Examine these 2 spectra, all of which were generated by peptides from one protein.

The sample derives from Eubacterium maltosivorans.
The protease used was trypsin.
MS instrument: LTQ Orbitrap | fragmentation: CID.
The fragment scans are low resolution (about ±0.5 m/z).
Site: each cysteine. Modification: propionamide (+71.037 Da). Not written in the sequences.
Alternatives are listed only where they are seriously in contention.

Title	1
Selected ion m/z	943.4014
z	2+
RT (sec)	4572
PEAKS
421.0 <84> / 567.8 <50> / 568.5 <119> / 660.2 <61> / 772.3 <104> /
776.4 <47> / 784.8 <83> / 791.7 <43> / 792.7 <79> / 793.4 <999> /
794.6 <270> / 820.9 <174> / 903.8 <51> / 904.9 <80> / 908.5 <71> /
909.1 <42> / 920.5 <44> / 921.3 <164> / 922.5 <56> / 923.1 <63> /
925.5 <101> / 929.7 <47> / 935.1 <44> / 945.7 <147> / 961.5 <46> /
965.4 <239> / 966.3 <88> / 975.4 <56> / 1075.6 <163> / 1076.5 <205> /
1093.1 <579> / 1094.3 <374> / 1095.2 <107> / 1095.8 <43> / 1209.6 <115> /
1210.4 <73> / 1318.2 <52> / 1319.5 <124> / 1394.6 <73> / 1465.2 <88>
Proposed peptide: FVACNADEGDPGAFMDR 0.99
Assigned peaks: 421.0 -> y3, 568.5 -> y4, 793.4 -> y7, 908.5 -> y8, 965.4 -> y9, 1209.6 -> y11, 1394.6 -> y13, 784.8 -> y14^2, 921.3 -> b8, 1093.1 -> b10, 660.2 -> b6-17, 961.5 -> b9-17, 1075.6 -> b10-18, 1076.5 -> y10-18 or b10-17, 794.6 -> y7 iso1, 922.5 -> b8 iso1, 966.3 -> y9 iso1, 1210.4 -> y11 iso1

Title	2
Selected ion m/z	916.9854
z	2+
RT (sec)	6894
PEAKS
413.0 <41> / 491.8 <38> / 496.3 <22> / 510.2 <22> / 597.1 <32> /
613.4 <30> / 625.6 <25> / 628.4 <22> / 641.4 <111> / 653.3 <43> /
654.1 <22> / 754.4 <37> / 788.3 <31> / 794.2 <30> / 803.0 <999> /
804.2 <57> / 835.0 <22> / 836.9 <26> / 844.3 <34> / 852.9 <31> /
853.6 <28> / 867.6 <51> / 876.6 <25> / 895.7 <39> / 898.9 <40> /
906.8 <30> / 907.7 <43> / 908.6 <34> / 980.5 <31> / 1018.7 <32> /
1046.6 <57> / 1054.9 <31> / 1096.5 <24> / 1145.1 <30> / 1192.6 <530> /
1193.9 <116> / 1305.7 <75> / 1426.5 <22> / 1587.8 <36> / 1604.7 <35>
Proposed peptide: VEPSDIPELVEEHLVK 0.99
Assigned peaks: 496.3 -> y4, 754.4 -> y6, 1192.6 -> y10, 597.1 -> y10^2, 1305.7 -> y11, 653.3 -> y11^2, 803.0 -> y14^2, 641.4 -> b6, 980.5 -> b9, 510.2 -> b5-18, 613.4 -> a6

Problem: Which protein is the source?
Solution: 4Fe-4S dicluster domain-containing protein (CPZ25_017170, A0A4P9CDH4).

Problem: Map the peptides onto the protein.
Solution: VEPSDIPELVEEHLVK (70-85), FVACNADEGDPGAFMDR (192-208).

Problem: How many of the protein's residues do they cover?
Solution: 33 of 599 residues, which is 6%.